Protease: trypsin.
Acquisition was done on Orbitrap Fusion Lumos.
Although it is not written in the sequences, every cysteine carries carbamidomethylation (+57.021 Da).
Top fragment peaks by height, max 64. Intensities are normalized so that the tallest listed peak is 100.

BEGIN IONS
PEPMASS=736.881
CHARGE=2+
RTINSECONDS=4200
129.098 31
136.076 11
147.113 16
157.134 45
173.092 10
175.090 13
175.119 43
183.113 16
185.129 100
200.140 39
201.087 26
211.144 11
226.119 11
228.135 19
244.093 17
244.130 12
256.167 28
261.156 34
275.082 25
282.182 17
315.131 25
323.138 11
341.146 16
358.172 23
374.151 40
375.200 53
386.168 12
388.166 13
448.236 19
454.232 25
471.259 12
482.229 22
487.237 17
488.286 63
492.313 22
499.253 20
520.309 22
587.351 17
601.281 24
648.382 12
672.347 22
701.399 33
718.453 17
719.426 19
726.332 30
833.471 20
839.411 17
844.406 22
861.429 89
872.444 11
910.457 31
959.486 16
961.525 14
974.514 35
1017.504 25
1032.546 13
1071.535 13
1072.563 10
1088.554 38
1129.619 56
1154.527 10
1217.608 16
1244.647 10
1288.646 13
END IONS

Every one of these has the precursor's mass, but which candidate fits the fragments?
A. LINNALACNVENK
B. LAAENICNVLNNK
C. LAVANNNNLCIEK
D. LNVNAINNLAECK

B
The counts of b and y ions that match are 2 for A, 14 for B, 3 for C and 2 for D.

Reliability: 0.99
Peak annotations: 147.113 y1+, 157.134 a2+, 173.092 int(AE-CO), 185.129 b2+, 201.087 int(AE), 244.093 int(EN), 244.130 y2-NH3+, 256.167 b3+, 261.156 y2+, 275.082 int(CN), 315.131 int(AEN), 358.172 y3-NH3+, 374.151 int(CNV), 375.200 y3+, 386.168 int(AAEN), 388.166 int(NIC), 471.259 y4-NH3+, 482.229 b5-NH3+, 487.237 int(ICNV), 488.286 y4+, 499.253 b5+, 587.351 y5+, 701.399 y6+, 844.406 y7-NH3+, 861.429 y7+, 974.514 y8+, 1071.535 y9-NH3+, 1088.554 y9+, 1217.608 y10+, 1288.646 y11+
Likely co-fragmented peptide: NIDPAQNAAFVGVR (2+), giving 175.119 y1+, 228.135 b2+, 648.382 y6+, 719.426 y7+, 833.471 y8+, 961.525 y9+, 1129.619 y11+, 1244.647 y12+